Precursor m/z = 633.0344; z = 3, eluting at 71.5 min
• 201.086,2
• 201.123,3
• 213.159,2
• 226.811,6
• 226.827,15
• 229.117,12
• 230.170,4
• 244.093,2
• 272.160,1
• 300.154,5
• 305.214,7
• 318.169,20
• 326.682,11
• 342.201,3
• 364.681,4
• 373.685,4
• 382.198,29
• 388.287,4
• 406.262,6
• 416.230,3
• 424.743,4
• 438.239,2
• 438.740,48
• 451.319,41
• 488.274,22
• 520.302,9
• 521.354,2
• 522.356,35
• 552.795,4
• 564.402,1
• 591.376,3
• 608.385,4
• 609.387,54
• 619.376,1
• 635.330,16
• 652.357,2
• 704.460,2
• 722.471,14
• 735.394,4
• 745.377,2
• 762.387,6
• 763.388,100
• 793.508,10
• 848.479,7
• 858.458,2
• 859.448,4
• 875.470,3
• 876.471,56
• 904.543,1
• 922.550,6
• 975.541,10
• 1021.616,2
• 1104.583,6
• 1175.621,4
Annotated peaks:
y1+ 451.319
y2+ 522.356
y3+ 609.387
y4+ 722.471
y5+ 793.508
y6+ 922.550
y7+ 1021.616
b1+ 406.262
b2+ 520.302
b3+ 635.330
b4+ 763.388
b5+ 876.471
b6+ 975.541
b7+ 1104.583
b8+ 1175.621
y3-H2O+ 591.376
y4-H2O+ 704.460
y6-H2O+ 904.543
b4-H2O+ 745.377
b5-H2O+ 858.458
b5-NH3+ 859.448
a4+ 735.394
a5+ 848.479
int. EA 201.086
int. LS 201.123
int. IV 213.159
int. VE 229.117
int. DQ 244.093
int. ALS 272.160
int. VEA 300.154
int. IVE 342.201
intact tag 305.214
Putative IDs:
1) [+304.2071]-TNDQIVEALSAK[+304.2071] (very strong)
Mods: a TMTpro tag on the N-terminus and a TMTpro tag on K12; Molecular formula: C70[13C]14H143N17[15N]4O27; Theoretical neutral mass: 1896.0813 Da; Precursor error: +0.0 ppm; Matched intensity: 68%; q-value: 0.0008; Protein: Large ribosomal subunit protein bL12 (rplL, Q6MJ06); Taxon: Bdellovibrio bacteriovorus; Neutral mass: 1896.081 Da; Order not shown by the fragments: none

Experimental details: The digestion used trypsin. The measurements were made on Orbitrap Fusion Lumos.